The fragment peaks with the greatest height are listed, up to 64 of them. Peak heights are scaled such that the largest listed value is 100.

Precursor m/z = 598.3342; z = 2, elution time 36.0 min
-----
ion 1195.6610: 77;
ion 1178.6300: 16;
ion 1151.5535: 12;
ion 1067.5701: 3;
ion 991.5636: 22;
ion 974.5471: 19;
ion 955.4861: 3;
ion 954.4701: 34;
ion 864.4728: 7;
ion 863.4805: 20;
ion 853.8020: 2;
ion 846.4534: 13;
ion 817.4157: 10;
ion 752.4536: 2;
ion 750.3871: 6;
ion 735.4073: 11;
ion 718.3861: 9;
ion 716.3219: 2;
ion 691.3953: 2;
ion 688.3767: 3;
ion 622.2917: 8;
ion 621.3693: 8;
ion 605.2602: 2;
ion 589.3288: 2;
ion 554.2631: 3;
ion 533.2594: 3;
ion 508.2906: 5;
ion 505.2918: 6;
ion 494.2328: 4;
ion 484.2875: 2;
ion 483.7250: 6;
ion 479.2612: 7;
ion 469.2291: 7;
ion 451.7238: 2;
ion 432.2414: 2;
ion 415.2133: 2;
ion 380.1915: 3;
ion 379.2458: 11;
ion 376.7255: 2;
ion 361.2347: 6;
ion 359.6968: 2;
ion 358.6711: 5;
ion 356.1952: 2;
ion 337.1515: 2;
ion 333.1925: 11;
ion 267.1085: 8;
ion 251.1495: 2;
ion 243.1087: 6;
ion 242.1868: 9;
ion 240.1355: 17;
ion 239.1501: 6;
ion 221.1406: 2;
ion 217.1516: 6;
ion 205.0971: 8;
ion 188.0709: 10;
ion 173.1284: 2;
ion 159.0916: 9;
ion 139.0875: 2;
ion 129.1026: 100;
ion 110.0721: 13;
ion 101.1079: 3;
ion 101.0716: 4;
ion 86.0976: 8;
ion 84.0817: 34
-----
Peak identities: y1 (205.0971) | y2 (333.1925) | y5 (688.3767) | y6 (817.4157) | y7 (954.4701) | y8 (1067.5701) | b2 (242.1868) | b3 (379.2458) | b4 (508.2906) | b5 (621.3693) | b6 (735.4073) | b7 (863.4805) | b7++ (432.2414) | b8 (991.5636) | y7-NH3++ (469.2291) | b3-H2O (361.2347) | b6-NH3 (718.3861) | b6-NH3++ (359.6968) | b7-NH3 (846.4534) | b8-NH3 (974.5471) | a1 (101.1079) | p-H2O++ (589.3288) | p (1195.6610) | LNQ internal (356.1952) | LHE internal (380.1915) | LNQK internal (484.2875) | HELN internal (494.2328) | K-NH3 immonium (84.0817) | L/I immonium (86.0976) | Q immonium (101.0716) | H immonium (110.0721) | W immonium (159.0916)
Candidates:
#1 KLHELNQKW	0.99
Elemental formula: C55H86N16O14
Monoisotopic mass: 1194.6509 Da
Mass error: +2.4 ppm
Intensity explained: 59%
Bonds covered: 8 of 8
From protein: Spectrin alpha chain, non-erythrocytic 1 (SPTAN1, Q13813)
Order not fixed by the main ion series: none

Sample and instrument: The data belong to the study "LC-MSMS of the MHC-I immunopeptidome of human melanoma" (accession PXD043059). Sample source (organism): Homo sapiens. Tissue or cell lysis in CHAPS buffer, MHC I immunoprecipitation with W6/32 antibody beads, acid elution, C18 stage-tip peptide isolation; nanoLC-MS/MS on Orbitrap (Q Exactive HF / HF-X), positive mode, data-dependent acquisition. Experimental condition: extract: MHC class I immunoprecipitated peptides. No protease was used to prepare these peptides.